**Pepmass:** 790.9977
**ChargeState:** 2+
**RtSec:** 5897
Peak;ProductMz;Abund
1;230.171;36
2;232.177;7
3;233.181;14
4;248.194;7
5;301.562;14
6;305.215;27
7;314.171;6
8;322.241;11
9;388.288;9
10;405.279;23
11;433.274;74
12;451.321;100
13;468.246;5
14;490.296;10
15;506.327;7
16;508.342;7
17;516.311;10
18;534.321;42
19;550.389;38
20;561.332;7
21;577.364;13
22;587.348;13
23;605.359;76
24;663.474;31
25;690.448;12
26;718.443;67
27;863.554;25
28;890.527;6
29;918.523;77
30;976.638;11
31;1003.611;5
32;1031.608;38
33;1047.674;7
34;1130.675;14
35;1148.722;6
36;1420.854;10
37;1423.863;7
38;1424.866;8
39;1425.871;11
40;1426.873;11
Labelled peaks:
- 451.321: y1 +K[TMTpro]
- 550.389: y2 +V
- 663.474: y3 +L
- 863.554: y5 +AE
- 976.638: y6 +L
- 1047.674: y7 +A
- 1148.722: y8 +T
- 433.274: b1 +[TMTpro]-Q
- 534.321: b2 +T
- 605.359: b3 +A
- 718.443: b4 +L
- 918.523: b6 +AE
- 1031.608: b7 +L
- 1130.675: b8 +V
- 516.311: b2-H2O
- 587.348: b3-H2O
- 405.279: a1
- 506.327: a2
- 577.364: a3
- 690.448: a4
- 890.527: a6
- 1003.611: a7
- 314.171: int(LAE)
- 305.215: intact tag
Best match: [TMTpro]-QTALAELVK[TMTpro], 0.99
Modifications: a TMTpro tag on the N-terminus and a TMTpro tag on K9; Molecular formula: C59[13C]14H127N13[15N]4O20; Error: +0.9 ppm; Intensity explained: 81%; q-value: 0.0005; Protein match: Albumin (Alb, P07724); Protein positions: 550-558; Observed mass: 1579.981 Da

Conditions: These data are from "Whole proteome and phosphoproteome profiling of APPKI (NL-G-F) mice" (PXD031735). The sample was sourced from Mus musculus. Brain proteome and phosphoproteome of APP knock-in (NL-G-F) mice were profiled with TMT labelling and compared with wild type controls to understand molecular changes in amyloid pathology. Experimental condition: material: brain. Protein digestion was performed with trypsin. Spectra were recorded on Q Exactive HF using HCD fragmentation.